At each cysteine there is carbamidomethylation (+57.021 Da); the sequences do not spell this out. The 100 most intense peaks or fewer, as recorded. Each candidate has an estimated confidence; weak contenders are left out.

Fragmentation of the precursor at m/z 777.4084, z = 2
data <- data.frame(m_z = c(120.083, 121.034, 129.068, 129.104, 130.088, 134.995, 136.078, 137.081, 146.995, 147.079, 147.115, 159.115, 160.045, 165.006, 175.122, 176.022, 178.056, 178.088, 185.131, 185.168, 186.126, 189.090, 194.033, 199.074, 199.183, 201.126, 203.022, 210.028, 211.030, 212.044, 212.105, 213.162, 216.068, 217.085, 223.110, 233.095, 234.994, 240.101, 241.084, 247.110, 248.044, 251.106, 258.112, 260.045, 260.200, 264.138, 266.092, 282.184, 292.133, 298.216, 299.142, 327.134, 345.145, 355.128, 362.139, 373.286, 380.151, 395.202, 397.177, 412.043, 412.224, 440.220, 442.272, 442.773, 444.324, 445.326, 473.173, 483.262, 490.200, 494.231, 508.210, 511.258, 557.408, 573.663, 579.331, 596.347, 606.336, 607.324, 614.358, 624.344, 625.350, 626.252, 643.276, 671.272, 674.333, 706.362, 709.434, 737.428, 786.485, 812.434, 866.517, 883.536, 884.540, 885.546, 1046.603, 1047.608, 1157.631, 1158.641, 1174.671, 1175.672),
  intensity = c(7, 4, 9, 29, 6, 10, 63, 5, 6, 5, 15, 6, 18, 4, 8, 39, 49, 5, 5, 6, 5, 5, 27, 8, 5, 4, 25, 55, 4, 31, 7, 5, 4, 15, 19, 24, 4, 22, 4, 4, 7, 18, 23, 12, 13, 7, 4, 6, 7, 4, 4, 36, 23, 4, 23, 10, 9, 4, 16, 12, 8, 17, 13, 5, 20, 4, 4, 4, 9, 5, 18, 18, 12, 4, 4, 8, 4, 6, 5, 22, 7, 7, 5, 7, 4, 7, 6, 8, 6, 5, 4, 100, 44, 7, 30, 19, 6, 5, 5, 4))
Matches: {"YSEQYPNDIALLK": "90%"}
PTMs: none
Calculated monoisotopic mass: 1552.7773 Da
Precursor error: +16.0 ppm
Backbone bonds with an ion: 10 of 12
Interpreted peaks: 129.104 (y1-H2O), 130.088 (y1-NH3), 136.078 (Imm-Y), 137.081 (Imm-Y isotope), 147.115 (y1), 223.110 (a2), 233.095 (b2-H2O), 251.106 (b2), 260.200 (y2), 298.216 (int(IAL)), 327.134 (int(PND)), 345.145 (int(SEQ)), 362.139 (b3-H2O), 373.286 (y3), 380.151 (b3), 440.220 (int(PNDI)), 442.272 (y8++), 442.773 (y8++ isotope), 444.324 (y4), 445.326 (y4 isotope), 490.200 (b4-H2O), 508.210 (b4), 511.258 (int(PNDIA)), 557.408 (y5), 624.344 (int(PNDIAL)), 625.350 (int(PNDIAL) isotope), 671.272 (b5), 786.485 (y7), 866.517 (y8-NH3), 883.536 (y8), 884.540 (y8 isotope), 885.546 (y8 2nd isotope), 1046.603 (y9), 1047.608 (y9 isotope), 1157.631 (y10-NH3), 1158.641 (y10-NH3 isotope), 1174.671 (y10), 1175.672 (y10 isotope)

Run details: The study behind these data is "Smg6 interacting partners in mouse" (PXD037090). Material from Mus musculus was analysed. Sample details: material: testis lysate; treatment: immunoprecipitation with anti-SMG7. Enzymatic digestion was performed using trypsin. Tandem mass spectra were obtained on LTQ Orbitrap Elite by means of HCD fragmentation.